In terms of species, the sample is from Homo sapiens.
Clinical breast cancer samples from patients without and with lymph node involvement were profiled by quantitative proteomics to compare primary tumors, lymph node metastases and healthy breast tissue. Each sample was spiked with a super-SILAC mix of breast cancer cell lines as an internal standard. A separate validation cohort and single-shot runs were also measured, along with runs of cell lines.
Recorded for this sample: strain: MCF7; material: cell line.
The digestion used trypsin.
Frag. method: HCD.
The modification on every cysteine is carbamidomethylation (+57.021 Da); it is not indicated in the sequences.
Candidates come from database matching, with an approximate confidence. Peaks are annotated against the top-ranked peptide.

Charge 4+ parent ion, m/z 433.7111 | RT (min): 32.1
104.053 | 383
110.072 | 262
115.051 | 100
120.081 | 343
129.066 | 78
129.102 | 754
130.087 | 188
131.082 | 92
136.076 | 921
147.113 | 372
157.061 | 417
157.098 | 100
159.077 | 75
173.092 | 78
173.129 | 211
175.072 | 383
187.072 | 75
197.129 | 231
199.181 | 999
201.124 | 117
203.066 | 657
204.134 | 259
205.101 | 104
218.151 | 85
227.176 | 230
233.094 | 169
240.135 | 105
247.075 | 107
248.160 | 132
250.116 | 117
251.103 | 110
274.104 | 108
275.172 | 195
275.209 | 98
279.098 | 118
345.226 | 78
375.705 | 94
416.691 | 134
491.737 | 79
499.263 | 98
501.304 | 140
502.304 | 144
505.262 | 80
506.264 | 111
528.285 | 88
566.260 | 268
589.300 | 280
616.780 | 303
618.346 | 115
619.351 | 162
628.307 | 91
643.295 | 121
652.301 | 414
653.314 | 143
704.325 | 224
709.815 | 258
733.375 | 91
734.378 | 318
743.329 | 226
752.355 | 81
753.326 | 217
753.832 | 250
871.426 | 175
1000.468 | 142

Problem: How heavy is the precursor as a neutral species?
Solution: Using (m/z − 1.00728) × 4, the mass is 1730.815 Da.

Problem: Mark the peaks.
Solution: y1 +K at 147.113, y2 +G at 204.134, y3 +A at 275.172, y5 +SH at 499.263, y6 +E at 628.307, y7 +D at 743.329, y8 +K at 871.426, y9 +E at 1000.468, y10++ +M at 566.260, y11++ +T at 616.780, y12++ +A at 652.301, y13++ +D at 709.815, y14++ +S at 753.326, b2 +LL at 227.176, y1-H2O at 129.102, y1-NH3 at 130.087, y9-H2O++ at 491.737, y12-H2O++ at 643.295, a2 at 199.181, internal-SDA at 274.104, immonium M at 104.053, immonium H at 110.072, y14++ iso1 at 753.832

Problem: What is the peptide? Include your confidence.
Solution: LLSDATMEKDESHAGK, 0.99

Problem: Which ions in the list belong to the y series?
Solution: y1, y2, y3, y5, y6, y7, y8, y9, y10, y11, y12, y13 and y14.

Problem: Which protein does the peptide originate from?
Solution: Protein FAM50B (FAM50B, Q9Y247), residues 276 to 291.